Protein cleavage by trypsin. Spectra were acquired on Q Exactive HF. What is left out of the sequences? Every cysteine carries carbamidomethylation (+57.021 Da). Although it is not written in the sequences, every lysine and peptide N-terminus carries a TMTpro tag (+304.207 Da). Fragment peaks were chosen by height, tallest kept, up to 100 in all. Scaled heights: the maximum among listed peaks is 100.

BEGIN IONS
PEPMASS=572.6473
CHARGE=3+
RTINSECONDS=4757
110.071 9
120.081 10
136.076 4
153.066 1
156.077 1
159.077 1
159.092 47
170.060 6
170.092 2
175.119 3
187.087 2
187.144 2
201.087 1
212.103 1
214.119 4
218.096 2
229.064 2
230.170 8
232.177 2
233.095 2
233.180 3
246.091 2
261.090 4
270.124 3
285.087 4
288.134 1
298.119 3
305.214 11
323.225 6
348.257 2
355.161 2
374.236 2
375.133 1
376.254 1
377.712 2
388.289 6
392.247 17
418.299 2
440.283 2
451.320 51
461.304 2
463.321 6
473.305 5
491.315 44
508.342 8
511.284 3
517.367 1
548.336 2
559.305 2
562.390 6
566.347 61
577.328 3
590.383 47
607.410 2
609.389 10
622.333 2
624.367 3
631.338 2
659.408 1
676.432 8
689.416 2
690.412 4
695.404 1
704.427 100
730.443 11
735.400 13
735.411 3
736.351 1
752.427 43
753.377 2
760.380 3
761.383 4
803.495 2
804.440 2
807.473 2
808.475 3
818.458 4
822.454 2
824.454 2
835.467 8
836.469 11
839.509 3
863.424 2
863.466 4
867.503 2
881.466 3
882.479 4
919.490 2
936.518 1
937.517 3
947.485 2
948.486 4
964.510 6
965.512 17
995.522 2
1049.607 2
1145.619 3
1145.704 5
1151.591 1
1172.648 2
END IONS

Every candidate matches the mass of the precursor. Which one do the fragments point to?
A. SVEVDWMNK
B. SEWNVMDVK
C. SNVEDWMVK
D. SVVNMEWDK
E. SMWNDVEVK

SVVNMEWDK, option D. For the b and y ions, the match counts are 5 for A, 2 for B, 3 for C, 10 for D and 2 for E.

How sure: 99%
Annotation:
- b4, 704.427
- y2, 566.347
- y1, 451.320
- W immonium, 159.092
- b3, 590.383
- b2, 491.315
- y3, 752.427
- b1, 392.247
- y3-NH3, 735.400
- intact tag, 305.214
- b5, 835.467
- a4, 676.432
- a2, 463.321
- a3, 562.390
- b6, 964.510
- b2-H2O, 473.305
- y4-H2O, 863.466
- internal-VN, 214.119
- internal-ME, 261.090
- y4, 881.466
- internal-NM-CO, 218.096
- y2-H2O, 548.336
- b6-NH3, 947.485
- internal-ME-CO, 233.095
- a5, 807.473
- internal-NM, 246.091
- a6, 936.518
- internal-NME, 375.133